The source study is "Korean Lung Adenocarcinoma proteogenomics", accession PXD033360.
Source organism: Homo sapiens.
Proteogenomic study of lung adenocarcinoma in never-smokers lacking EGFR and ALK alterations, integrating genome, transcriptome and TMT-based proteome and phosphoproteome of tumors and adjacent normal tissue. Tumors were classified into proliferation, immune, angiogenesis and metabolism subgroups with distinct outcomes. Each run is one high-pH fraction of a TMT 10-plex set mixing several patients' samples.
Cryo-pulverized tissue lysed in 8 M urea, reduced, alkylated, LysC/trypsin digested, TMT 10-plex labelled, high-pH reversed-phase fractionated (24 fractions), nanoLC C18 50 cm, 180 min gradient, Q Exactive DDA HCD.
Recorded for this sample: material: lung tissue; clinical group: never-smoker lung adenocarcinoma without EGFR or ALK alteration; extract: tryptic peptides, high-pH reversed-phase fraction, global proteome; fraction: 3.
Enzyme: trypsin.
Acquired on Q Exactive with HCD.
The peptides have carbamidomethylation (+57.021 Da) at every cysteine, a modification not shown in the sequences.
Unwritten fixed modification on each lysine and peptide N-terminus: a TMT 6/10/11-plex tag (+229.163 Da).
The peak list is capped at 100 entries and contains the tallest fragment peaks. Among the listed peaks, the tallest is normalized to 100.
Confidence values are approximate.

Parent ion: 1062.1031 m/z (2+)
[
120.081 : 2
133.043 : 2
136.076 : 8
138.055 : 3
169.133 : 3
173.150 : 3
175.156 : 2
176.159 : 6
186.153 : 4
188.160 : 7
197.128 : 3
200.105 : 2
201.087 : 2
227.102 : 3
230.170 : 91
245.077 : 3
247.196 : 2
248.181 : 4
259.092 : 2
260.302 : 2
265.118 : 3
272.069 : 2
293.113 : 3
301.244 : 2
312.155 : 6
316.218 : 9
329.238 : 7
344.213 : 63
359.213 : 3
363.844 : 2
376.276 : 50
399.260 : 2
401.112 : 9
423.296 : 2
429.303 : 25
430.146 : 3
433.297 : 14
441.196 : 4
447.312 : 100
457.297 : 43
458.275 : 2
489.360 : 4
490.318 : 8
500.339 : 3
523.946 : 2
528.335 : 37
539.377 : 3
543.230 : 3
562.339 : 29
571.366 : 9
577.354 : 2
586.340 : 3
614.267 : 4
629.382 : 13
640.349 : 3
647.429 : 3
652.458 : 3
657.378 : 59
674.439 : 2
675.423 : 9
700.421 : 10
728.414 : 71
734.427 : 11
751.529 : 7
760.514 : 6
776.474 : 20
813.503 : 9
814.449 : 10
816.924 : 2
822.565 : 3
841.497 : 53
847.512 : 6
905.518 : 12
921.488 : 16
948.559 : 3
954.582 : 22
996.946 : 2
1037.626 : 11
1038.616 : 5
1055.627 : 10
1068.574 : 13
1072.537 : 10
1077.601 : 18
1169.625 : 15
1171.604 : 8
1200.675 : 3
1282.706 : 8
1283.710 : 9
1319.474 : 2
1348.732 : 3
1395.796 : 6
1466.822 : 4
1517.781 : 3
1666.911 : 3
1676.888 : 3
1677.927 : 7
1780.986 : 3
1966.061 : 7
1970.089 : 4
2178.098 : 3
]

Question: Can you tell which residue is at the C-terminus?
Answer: K = lysine.

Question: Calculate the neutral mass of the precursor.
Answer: Result 2122.192 Da; calc: (m/z − 1.00728) × 2.

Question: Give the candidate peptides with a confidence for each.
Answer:
  NLAEALLTYETLDAK (confidence 99%)

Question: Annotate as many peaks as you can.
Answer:
immonium Y 136.076
int. AE 201.087
tag ion 230.170
int. TY 265.118
int. YE 293.113
a1 316.218
b1 344.213
y1 376.276
int. ALLT 399.260
a2 429.303
y2 447.312
b2 457.297
a3 500.339
b3 528.335
y3 562.339
a4 629.382
b4-NH3 640.349
b4 657.378
y4 675.423
a5 700.421
b5 728.414
y5 776.474
a6 813.503
b6 841.497
y6 905.518
b7 954.582
b8-H2O 1037.626
b8 1055.627
y7 1068.574
y8 1169.625
b9-H2O 1200.675
y9 1282.706
y9 iso1 1283.710
y10 1395.796
y11 1466.822
y13 1666.911
b13 1676.888

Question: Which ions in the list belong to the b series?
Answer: b1, b2, b3, b4, b5, b6, b7, b8 and b13.

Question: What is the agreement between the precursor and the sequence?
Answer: The expected m/z is 1062.1036, making the error -0.5 ppm.